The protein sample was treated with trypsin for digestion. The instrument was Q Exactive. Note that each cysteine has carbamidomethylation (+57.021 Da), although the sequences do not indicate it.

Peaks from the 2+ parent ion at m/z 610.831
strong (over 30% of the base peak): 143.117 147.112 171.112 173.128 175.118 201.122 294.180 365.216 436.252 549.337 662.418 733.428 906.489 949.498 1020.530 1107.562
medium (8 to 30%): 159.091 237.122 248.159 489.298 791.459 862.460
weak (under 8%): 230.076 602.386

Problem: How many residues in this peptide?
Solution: 11 residues in total.

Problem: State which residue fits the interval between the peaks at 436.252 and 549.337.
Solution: The residue mass of leucine or isoleucine (L/I) is 113.084, which matches the gap of 113.085.

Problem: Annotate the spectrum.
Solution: 147.112: y1 | 294.180: y2 | 365.216: y3 | 436.252: y4 | 549.337: y5 | 662.418: y6 | 791.459: y7 | 906.489: y8 | 1020.530: y9 | 1107.562: y10 | 201.122: b2 | 173.128: a2 | 230.076: int(ND)

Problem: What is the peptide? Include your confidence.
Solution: LSNDELIAAFK
Probability: 99%
Competing matches: n/a